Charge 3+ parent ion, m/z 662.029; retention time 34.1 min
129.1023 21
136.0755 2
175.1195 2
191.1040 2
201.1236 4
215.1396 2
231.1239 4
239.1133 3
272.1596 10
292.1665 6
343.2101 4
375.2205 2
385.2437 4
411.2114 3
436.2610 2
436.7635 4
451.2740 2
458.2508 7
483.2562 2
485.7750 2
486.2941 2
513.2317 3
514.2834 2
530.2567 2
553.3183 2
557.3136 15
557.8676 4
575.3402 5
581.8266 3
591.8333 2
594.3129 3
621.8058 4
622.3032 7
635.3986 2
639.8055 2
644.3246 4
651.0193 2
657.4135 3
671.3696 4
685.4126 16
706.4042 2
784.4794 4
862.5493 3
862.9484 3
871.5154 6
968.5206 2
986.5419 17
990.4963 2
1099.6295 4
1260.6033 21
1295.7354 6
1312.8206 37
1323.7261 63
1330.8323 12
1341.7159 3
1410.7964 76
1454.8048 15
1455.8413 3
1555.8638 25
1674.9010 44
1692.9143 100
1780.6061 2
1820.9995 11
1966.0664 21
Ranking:
1. YKHTLNQIDSVKVWPR (0.99)
PTMs: none; Intensity explained: 55%; Species: Bos taurus
Assignments:
175.1195  y1
458.2508  y3
557.3136  y4
685.4126  y5
343.2101  y5++
784.4794  y6
871.5154  y7
436.2610  y7++
986.5419  y8
1099.6295  y9
1341.7159  y11
671.3696  y11++
1454.8048  y12
1555.8638  y13
1692.9143  y14
1820.9995  y15
292.1665  b2
968.5206  y8-H2O
1323.7261  y11-H2O
1674.9010  y14-H2O
411.2114  b3-H2O
215.1396  internal-TL
239.1133  internal-HT
136.0755  immonium Y

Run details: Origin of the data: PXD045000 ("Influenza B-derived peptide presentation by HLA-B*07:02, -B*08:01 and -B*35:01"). Taxon: Homo sapiens. Sample conditions: strain: C1R.B*07:02; material: B-lymphoblastoid cells; genotype: transfected with HLA-B*07:02; treatment: uninfected; extract: HLA class I peptides immunopurified with W6/32 antibody; fraction: pool 9. The peptides were not produced by a protease digestion step. The instrument was Q Exactive.